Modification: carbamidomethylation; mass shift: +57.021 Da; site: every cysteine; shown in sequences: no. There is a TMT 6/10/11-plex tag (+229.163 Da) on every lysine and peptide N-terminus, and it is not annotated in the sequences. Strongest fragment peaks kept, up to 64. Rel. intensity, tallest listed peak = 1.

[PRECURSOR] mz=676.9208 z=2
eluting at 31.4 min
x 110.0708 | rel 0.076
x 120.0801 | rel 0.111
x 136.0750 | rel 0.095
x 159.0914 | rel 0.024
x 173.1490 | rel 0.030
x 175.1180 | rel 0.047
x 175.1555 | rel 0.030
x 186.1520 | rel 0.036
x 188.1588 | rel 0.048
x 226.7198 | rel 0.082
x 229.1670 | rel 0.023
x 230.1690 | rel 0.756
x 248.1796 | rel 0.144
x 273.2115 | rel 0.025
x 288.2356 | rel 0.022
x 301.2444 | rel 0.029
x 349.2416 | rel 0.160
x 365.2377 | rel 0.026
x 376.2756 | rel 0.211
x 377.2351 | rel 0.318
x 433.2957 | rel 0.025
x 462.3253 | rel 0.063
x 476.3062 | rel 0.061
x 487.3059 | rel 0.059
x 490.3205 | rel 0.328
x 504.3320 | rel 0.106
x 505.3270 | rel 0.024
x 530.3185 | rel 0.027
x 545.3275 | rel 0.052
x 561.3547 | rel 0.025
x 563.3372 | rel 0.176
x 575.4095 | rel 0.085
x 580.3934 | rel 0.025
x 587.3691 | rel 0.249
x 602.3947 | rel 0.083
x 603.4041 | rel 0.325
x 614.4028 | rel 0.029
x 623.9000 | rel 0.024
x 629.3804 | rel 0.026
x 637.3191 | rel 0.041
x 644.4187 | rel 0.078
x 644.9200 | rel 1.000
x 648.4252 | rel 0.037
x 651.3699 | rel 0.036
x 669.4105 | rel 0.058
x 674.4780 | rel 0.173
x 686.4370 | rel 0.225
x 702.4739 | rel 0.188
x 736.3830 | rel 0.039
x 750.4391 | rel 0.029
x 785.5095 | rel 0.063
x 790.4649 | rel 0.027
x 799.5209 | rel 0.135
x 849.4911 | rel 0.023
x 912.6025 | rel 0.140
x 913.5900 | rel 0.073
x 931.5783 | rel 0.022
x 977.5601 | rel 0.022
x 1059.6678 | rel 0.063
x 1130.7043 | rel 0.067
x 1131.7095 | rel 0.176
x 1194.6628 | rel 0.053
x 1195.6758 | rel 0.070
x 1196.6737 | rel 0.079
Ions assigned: 644.9200 -> precursor-CH4SO(2+); 230.1690 -> cleaved tag; 490.3205 -> b2; 603.4041 -> b3; 377.2351 -> b1; 587.3691 -> y3-CH4SO; 686.4370 -> y4-CH4SO; 376.2756 -> y1; 702.4739 -> b4; 674.4780 -> a4; 349.2416 -> a1; 912.6025 -> y6-CH4SO; 799.5209 -> y5-CH4SO; 120.0801 -> immonium F; 504.3320 -> y2; 575.4095 -> a3; 462.3253 -> a2; 785.5095 -> b5-CH4SO; 487.3059 -> y2-NH3; 651.3699 -> y3; 750.4391 -> y4; 505.3270 -> y2 13C; 849.4911 -> b5; 977.5601 -> b6
Candidate: FLIVM[Oxidation]QK (confidence 0.99)
Modifications: oxidation on M5; Chemical formula: C58[13C]8H111N11[15N]2O14S; Error: -2.4 ppm; Neutral mass: 1351.827 Da; Order not fixed by the main ion series: none

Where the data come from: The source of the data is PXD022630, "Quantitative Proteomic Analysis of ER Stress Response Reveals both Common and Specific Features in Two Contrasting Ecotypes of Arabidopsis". The sample was sourced from Arabidopsis thaliana. The sample: material: whole seedlings. Proteins were cut into peptides with trypsin. The spectra come from Q Exactive, and fragmentation was by HCD.